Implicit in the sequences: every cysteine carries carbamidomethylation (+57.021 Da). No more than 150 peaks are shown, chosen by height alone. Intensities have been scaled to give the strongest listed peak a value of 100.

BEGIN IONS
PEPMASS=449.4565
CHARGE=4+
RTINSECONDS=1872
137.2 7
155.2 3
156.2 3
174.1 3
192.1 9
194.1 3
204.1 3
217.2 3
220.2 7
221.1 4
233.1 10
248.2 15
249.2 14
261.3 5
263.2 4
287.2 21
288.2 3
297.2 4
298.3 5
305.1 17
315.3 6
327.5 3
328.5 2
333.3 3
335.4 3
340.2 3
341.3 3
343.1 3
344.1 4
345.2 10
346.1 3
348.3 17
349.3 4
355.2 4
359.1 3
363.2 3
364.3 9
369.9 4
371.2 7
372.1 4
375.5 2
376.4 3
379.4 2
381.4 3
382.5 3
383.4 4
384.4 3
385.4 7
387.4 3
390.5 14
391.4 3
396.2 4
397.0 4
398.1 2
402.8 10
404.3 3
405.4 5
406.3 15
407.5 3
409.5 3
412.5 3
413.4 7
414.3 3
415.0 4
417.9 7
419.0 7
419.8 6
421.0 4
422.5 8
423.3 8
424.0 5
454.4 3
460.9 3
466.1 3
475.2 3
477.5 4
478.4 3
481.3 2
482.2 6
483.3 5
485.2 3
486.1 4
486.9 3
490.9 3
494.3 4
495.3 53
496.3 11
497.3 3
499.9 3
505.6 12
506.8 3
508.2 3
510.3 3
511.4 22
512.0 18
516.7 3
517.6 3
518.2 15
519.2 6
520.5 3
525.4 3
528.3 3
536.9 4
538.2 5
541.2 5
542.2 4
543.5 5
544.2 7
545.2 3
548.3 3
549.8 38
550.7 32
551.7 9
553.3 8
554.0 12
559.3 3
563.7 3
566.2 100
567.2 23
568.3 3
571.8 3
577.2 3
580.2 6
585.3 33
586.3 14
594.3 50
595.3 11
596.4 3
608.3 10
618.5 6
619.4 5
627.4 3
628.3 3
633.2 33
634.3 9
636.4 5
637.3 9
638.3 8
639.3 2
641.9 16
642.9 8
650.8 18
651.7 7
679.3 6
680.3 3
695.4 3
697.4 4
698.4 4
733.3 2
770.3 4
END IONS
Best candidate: FDCHHCNESLFGK[+8.0142]K[+8.0142]
Confidence: very high
Precursor mass error: +1.1 ppm; Bond coverage: 6 of 13; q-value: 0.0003; From protein: Four and a half LIM domains protein 2 (FHL2, Q14192); Protein positions: 5-18; Measured neutral mass: 1793.797 Da; Order taken from the database: F1-H5, C6-E8, G12-K13
Annotation:
ion	m/z
y(1)	155.2
y(4)++	248.2
y(3)	348.3
y(4)	495.3
y(4) iso1	496.3
y(9)++	549.8
b(9)-H2O++	585.3
b(9)++	594.3
y(5)	608.3
b(10)-H2O++	641.9
b(10)++	650.8
y(6)	695.4

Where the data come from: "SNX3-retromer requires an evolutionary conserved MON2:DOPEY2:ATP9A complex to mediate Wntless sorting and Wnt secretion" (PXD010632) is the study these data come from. The sample under study is from Homo sapiens. Sample conditions: strain: RPE-1; material: cell lysate; extract: GFP nanotrap immunoprecipitation; silac channels: GFP (light), GFP-SNX3 (medium), GFP-SNX12 (heavy). The proteins had been digested by trypsin. The measurements used LTQ Orbitrap Velos as the mass spectrometer and CID for fragmentation. Fragment tolerance: 0.5 m/z.